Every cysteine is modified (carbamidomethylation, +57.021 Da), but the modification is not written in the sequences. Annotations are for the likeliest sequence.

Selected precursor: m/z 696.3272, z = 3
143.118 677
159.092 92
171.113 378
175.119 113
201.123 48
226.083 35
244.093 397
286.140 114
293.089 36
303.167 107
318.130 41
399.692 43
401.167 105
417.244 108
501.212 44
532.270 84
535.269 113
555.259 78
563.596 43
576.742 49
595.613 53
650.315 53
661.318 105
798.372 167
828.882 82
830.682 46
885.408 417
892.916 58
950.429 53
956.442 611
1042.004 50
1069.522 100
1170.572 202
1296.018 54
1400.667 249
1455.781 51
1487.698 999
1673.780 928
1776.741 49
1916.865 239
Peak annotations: 143.118 a_2, 159.092 immonium W, 171.113 b_2, 175.119 y_1, 244.093 internal-DQ, 286.140 b_3, 318.130 internal-STE, 399.692 y_6++, 417.244 y_3, 532.270 y_4, 535.269 y_9++, 650.315 y_11++, 661.318 y_5, 798.372 y_6, 828.882 y_14-NH3++, 885.408 y_7, 892.916 y_15-NH3++, 950.429 y_16-NH3++, 956.442 y_8, 1069.522 y_9, 1170.572 y_10, 1400.667 y_12, 1487.698 y_13, 1673.780 y_14, 1916.865 y_16
Suggested sequence: AVDQWSTETIASHEDIER (99%)
Modifications: none
Formula: C88H135N25O34
Theoretical neutral mass: 2085.9603 Da
Mass error: -0.3 ppm
Cleavages seen: 15 of 17
Source protein: Galectin-3-binding protein (Lgals3bp, Q07797)
Position in protein: 324-341
Taxon: Mus musculus
Residues whose order the peaks leave open: A1-V2, I16-E17

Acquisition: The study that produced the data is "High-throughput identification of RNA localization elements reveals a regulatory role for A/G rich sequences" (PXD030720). Taxon: Mus musculus. Experimental condition: material: RNA pull-down eluate from differentiated neuronal cell lysate; extract: desthiobiotinylated RNA affinity purification. Enzyme: trypsin. Note that the instrument was Q Exactive HF. Note that fragments of known charge are reported as if singly charged.